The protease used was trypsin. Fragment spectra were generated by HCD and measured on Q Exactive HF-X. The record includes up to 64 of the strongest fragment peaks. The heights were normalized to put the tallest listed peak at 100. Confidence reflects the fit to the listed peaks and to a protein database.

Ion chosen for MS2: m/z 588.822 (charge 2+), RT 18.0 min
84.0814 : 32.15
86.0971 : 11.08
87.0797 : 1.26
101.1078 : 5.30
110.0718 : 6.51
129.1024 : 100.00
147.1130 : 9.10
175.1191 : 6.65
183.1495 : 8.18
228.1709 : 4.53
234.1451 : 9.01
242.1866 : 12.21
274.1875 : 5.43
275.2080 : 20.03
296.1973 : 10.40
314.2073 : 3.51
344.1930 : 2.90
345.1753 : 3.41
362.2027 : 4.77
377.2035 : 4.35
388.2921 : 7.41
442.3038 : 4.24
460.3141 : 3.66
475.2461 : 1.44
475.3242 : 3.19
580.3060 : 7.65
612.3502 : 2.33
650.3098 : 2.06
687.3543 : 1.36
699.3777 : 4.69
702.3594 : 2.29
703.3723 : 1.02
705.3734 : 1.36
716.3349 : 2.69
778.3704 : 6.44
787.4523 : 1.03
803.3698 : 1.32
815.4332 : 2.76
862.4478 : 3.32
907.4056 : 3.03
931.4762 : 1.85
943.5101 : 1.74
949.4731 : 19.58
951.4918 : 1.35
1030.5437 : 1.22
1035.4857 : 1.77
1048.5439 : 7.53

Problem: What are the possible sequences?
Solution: KVSYSHIQSK - firm

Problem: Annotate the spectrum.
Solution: 84.08 (immonium K-NH3); 86.10 (immonium L/I); 101.11 (a1); 110.07 (immonium H); 129.10 (y1-H2O); 147.11 (y1); 228.17 (b2); 234.15 (y2); 344.19 (y3-H2O); 345.18 (y3-NH3); 362.20 (y3); 475.25 (y8++); 580.31 (precursor-NH3++); 612.35 (y5); 699.38 (y6); 702.36 (b6); 787.45 (a7); 815.43 (b7); 862.45 (y7); 931.48 (y8-H2O); 943.51 (b8); 949.47 (y8); 1030.54 (b9); 1048.54 (y9)

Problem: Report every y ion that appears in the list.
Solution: y1, y2, y3, y5, y6, y7, y8 and y9.

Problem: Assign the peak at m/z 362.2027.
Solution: The signal at m/z 362.2027 is annotated y3: the last 3 residues (QSK), charge 1+.